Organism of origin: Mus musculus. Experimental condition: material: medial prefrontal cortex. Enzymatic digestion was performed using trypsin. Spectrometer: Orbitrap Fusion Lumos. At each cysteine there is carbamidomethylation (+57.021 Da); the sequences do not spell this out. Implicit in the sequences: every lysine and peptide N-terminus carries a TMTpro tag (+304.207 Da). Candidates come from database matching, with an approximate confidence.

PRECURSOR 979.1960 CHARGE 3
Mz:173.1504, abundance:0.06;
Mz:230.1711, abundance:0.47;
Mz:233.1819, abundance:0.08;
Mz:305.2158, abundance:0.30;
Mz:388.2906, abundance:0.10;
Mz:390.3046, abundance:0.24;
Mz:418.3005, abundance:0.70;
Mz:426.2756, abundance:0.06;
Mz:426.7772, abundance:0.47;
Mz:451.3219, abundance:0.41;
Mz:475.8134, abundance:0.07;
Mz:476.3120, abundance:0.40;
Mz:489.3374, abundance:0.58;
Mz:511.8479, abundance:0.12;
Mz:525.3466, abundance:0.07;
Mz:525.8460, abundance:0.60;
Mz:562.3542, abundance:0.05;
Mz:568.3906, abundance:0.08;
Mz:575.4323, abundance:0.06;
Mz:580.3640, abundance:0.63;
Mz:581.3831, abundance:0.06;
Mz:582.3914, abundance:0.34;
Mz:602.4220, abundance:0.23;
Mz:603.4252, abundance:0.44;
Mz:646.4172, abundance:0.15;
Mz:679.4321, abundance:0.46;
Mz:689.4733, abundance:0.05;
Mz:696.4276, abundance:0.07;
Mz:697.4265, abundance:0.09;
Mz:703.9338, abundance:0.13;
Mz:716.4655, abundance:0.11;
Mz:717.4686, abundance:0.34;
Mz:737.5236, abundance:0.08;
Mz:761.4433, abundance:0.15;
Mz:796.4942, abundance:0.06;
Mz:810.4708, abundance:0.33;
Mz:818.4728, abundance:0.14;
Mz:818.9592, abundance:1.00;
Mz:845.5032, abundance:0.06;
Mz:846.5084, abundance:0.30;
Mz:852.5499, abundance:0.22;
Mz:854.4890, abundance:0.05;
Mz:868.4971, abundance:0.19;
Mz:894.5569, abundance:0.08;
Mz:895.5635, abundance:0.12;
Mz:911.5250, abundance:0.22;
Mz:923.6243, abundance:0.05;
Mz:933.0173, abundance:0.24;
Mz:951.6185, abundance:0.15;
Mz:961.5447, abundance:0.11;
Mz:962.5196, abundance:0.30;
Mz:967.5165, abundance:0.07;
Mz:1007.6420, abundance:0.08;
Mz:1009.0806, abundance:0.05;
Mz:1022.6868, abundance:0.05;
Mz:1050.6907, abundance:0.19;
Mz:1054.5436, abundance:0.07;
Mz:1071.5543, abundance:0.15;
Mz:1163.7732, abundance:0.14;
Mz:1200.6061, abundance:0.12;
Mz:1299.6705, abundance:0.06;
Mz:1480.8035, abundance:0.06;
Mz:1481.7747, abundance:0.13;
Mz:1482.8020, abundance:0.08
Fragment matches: 451.3219 (y1 +K), 580.3640 (y2 +E), 679.4321 (y3 +V), 810.4708 (y4 +M), 911.5250 (y5 +T), 1071.5543 (y6 +C), 1200.6061 (y7 +E), 1299.6705 (y8 +V), 737.5236 (b1 +K), 852.5499 (b2 +D), 426.7772 (b2 2+), 951.6185 (b3 +V), 476.3120 (b3 2+), 1050.6907 (b4 +V), 525.8460 (b4 2+), 1163.7732 (b5 +I), 582.3914 (b5 2+), 646.4172 (b6 2+ +Q), 703.9338 (b7 2+ +D), 761.4433 (b8 2+ +D), 818.9592 (b9 2+ +D), 868.4971 (b10 2+ +V), 933.0173 (b11 2+ +E), 562.3542 (y2-H2O), 1054.5436 (y6-NH3), 923.6243 (a3), 1022.6868 (a4), 305.2158 (tag ion)
Ranked matches:
  KDVVIQDDDVECTMVEK (firm)
PTMs: only the fixed ones
Monoisotopic mass: 2934.5500 Da
Bonds covered: 16 of 16
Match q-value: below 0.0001
Measured neutral mass: 2934.566 Da
Order not shown by the fragments: none